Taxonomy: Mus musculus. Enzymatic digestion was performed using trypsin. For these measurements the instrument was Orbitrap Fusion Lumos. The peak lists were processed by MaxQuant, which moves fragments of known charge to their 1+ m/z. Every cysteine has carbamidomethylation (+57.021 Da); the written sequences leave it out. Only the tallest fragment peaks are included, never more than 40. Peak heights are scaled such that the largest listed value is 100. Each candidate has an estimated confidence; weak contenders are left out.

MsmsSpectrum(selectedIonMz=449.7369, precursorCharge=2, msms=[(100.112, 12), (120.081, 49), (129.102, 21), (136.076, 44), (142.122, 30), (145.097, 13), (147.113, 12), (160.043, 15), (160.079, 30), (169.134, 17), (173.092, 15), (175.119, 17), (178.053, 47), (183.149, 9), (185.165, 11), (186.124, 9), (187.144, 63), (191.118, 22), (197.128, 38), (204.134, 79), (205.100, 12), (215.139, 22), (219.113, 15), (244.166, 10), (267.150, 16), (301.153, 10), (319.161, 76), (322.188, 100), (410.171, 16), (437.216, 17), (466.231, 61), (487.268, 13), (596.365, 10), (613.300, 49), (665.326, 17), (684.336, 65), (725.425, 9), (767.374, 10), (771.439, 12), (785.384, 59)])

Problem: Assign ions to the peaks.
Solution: imm(F) = 120.08 | y1-H2O = 129.10 | internal-TA-CO = 145.10 | y1 = 147.11 | internal-TA = 173.09 | y2-H2O = 186.12 | a2 = 187.14 | internal-AF-CO = 191.12 | b2-H2O = 197.13 | y2 = 204.13 | b2 = 215.14 | internal-AF = 219.11 | y3-H2O = 301.15 | y3 = 319.16 | internal-FFD = 410.17 | y4 = 466.23 | y5 = 613.30 | y6 = 684.34 | y7-H2O = 767.37 | y7 = 785.38

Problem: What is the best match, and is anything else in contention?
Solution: ITAFFDGK
How sure: very strong

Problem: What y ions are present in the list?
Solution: y1, y2, y3, y4, y5, y6 and y7.

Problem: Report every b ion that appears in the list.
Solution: b2.